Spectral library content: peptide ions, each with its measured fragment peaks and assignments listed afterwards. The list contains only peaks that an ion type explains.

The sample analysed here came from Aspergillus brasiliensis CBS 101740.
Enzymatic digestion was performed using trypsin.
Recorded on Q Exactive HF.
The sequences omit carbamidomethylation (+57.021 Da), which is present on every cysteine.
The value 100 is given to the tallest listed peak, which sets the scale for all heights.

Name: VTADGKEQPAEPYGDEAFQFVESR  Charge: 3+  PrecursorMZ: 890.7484
201.1230 (43) <b2> | 262.1510 (54) <y2> | 391.1923 (29) <y3> | 490.2571 (32) <y4> | 637.3283 (62) <y5>
765.3916 (50) <y6> | 772.8578 (46) <y13++> | 829.4012 (31) <b8> | 912.4545 (68) <y7> | 983.4978 (51) <y8>
1112.5486 (23) <y9> | 1126.5280 (78) <b11> | 1227.5446 (35) <y10> | 1284.5815 (70) <y11> | 1447.6206 (31) <y12>
1544.7111 (100) <y13>
Confidence in the match: very high